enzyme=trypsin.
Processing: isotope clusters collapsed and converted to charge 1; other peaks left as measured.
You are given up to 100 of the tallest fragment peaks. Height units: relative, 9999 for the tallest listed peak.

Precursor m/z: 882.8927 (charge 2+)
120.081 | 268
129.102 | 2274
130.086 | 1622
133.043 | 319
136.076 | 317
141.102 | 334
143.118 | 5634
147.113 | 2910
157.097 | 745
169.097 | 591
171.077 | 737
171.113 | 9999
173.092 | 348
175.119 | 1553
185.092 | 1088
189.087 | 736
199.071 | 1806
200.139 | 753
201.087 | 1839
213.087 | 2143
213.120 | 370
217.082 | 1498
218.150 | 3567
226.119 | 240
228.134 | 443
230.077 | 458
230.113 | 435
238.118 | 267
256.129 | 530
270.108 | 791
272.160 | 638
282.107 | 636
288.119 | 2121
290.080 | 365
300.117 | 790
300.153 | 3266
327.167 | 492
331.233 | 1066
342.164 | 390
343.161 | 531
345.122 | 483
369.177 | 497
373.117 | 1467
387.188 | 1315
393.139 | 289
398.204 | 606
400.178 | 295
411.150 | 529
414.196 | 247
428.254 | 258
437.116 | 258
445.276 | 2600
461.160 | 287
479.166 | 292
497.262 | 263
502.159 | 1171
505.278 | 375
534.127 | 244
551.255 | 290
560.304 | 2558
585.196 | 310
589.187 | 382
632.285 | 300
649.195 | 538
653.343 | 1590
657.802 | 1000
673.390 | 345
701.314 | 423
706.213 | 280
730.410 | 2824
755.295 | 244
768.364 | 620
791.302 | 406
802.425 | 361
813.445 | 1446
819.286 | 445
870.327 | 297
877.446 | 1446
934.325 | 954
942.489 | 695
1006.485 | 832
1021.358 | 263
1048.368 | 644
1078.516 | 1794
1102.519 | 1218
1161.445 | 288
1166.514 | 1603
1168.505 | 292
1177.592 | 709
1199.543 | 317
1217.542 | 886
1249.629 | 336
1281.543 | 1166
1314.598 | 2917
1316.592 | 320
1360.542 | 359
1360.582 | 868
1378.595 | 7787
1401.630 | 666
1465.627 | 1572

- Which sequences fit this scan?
  VAESPDC[Carbamidomethyl]EM[Oxidation]GIDNLAK
Reliability: 99%

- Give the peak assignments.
  171.113 b2 | 1378.595 y12 | 143.118 a2 | 218.150 y2 | 300.153 b3 | 1314.598 y12-CH4SO | 147.113 y1 | 730.410 y7 | 445.276 y4 | 560.304 y5 | 129.102 y1-H2O | 213.087 int PD | 288.119 int AES | 201.087 int AE | 199.071 int ES-H2O | 130.086 y1-NH3 | 1166.514 y10 | 1465.627 y13 | 217.082 int ES | 373.117 int PDC[Carbamidomethyl] | 813.445 y8-CH4SO | 877.446 y8 | 387.188 b4 | 1102.519 y10-CH4SO | 502.159 int PDC[Carbamidomethyl]E | 1281.543 y11 | 185.092 int SP | 331.233 y3 | 1217.542 y11-CH4SO | 1360.582 y12-H2O | 1006.485 y9 | 270.108 int AES-H2O | 300.117 int SPD | 200.139 y2-H2O | 157.097 int SP-CO | 189.087 int ES-CO | 942.489 y9-CH4SO | 1401.630 y13-CH4SO | 272.160 a3 | 282.107 int SPD-H2O | 649.195 int PDC[Carbamidomethyl]EM[Oxidation] | 343.161 int IDN | 369.177 b4-H2O | 230.077 int DN | 228.134 int NL | 290.080 int C[Carbamidomethyl]E | 173.092 int AE-CO | 673.390 y6 | 133.043 immonium C(cam) | 870.327 b8-H2O | 706.213 int PDC[Carbamidomethyl]EM[Oxidation]G | 428.254 y4-NH3 | 437.116 int C[Carbamidomethyl]EM[Oxidation] | 414.196 int DNLA

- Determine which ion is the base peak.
  The peak at m/z 171.113 comes from b2, that is, the first 2 residues (VA), charge 1+.

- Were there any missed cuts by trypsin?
  None present.

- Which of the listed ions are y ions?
  y1, y2, y3, y4, y5, y6, y7, y8, y9, y10, y11, y12 and y13.